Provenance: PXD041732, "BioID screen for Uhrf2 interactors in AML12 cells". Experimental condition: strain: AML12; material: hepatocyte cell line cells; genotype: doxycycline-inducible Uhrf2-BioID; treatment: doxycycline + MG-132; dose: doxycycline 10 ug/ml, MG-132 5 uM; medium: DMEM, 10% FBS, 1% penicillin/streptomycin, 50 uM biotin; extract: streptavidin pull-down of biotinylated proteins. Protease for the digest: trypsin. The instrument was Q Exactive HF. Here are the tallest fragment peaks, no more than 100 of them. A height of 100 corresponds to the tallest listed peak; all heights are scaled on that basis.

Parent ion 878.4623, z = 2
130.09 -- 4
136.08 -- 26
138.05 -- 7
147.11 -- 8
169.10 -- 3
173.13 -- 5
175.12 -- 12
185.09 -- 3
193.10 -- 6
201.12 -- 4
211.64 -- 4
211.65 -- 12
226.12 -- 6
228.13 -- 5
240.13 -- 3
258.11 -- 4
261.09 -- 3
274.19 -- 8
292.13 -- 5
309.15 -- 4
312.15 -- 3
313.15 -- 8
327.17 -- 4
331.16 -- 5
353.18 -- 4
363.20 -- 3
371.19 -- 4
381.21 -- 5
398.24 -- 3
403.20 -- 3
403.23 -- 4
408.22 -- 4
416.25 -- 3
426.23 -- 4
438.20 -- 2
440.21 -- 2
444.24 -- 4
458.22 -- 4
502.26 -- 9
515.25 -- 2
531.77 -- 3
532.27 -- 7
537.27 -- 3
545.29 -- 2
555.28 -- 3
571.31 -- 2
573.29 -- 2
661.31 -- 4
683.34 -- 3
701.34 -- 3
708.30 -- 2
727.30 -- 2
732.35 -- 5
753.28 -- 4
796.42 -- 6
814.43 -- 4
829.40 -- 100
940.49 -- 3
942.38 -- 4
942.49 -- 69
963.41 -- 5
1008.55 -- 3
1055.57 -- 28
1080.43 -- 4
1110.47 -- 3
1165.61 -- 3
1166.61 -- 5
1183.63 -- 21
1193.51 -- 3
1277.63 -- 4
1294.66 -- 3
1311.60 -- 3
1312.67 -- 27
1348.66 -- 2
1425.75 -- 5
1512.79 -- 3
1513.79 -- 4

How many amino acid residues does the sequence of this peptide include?
Its length is 16 residues.

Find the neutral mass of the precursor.
Computed: 1754.910 Da. Method: (m/z − 1.00728) × 2.

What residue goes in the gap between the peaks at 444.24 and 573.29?
Difference 129.05, in line with glutamate (E) (residue mass 129.04).

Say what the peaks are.
175.12 is y1 +R | 274.19 is y2 +V | 403.23 is y3 +E | 532.27 is y4 +E | 661.31 is y5 +E | 732.35 is y6 +A | 829.40 is y7 +P | 942.49 is y8 +L | 1055.57 is y9 +I | 1183.63 is y10 +Q | 1312.67 is y11 +E | 1425.75 is y12 +L | 1512.79 is y13 +S | 331.16 is b4 | 444.24 is b5 +L | 573.29 is b6 +E | 701.34 is b7 +Q | 814.43 is b8 +I | 515.25 is y4-17 | 1165.61 is y10-18 | 1166.61 is y10-17 | 1294.66 is y11-18 | 226.12 is b3-18 | 313.15 is b4-18 | 426.23 is b5-18 | 555.28 is b6-18 | 683.34 is b7-18 | 796.42 is b8-18 | 416.25 is a5 | 545.29 is a6 | 169.10 is internal PA | 173.13 is internal SL-28 | 201.12 is internal SL | 258.11 is internal EQ | 353.18 is internal LEQ-18 | 371.19 is internal LEQ | 458.22 is internal SLEQ | 1513.79 is y13 M+1

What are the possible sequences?
GSVSLEQILPAEEEVR
Estimated probability: 99%
Alternatives: none close

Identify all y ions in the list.
y1, y2, y3, y4, y5, y6, y7, y8, y9, y10, y11, y12 and y13.

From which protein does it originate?
Dual specificity protein phosphatase 4 (Dusp4, Q8BFV3), residues 83 to 98.

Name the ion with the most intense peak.
m/z 829.40 is identified as y7, representing the last 7 residues (PAEEEVR), charge 1+.